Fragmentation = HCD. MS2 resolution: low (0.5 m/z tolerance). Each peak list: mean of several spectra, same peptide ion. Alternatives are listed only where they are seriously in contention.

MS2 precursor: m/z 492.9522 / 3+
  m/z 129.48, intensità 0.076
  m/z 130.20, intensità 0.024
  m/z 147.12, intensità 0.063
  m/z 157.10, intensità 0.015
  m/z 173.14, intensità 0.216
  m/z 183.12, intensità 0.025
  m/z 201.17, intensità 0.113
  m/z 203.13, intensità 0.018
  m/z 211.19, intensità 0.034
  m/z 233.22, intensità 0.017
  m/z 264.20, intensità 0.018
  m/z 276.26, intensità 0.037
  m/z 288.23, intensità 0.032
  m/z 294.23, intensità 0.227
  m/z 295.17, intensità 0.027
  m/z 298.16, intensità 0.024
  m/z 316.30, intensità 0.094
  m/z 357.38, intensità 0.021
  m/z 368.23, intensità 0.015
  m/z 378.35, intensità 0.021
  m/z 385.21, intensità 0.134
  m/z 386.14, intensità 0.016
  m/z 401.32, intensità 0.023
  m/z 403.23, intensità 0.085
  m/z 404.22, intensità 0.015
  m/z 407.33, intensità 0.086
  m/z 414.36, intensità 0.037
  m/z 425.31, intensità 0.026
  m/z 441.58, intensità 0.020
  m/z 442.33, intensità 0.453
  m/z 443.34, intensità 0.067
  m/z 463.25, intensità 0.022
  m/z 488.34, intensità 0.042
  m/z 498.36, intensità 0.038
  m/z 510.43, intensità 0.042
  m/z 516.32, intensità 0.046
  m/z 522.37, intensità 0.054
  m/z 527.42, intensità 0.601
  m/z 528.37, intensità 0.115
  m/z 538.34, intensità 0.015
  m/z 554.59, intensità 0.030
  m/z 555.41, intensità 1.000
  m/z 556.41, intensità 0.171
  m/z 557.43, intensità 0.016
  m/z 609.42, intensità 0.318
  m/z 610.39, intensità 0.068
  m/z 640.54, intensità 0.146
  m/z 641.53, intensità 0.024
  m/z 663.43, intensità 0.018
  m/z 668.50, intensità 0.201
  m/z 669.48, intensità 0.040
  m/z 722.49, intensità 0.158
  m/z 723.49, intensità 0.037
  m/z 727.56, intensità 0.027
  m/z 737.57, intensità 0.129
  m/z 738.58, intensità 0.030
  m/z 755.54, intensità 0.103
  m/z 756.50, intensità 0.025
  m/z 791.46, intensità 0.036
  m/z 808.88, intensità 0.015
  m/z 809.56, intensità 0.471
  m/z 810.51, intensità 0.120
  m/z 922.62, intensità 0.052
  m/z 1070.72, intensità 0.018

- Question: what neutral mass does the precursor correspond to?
  1475.835 Da, obtained as 3 × (m/z − 1.00728).

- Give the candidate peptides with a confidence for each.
  - RVEGIISLSDIFK (confidence 99%)

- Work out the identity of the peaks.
  130.20 (y1-17); 147.12 (y1); 276.26 (y2-18); 294.23 (y2); 357.38 (a3); 378.35 (b7^2); 385.21 (b3); 386.14 (b3+i); 407.33 (y3); 414.36 (a4); 425.31 (b4-17); 442.33 (b4); 443.34 (b4+i); 522.37 (y4); 555.41 (b5); 556.41 (b5+i); 609.42 (y5); 610.39 (y5+i); 668.50 (b6); 669.48 (b6+i); 722.49 (y6); 723.49 (y6+i); 737.57 (b7-18); 738.58 (b7-18+i); 755.54 (b7); 756.50 (b7+i); 791.46 (y7-18); 809.56 (y7); 810.51 (y7+i); 922.62 (y8); 1070.72 (b10)

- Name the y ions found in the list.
  y1, y2, y3, y4, y5, y6, y7 and y8.

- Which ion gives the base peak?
  The peak at m/z 555.41 comes from b5, that is, the first 5 residues (RVEGI), charge 1+.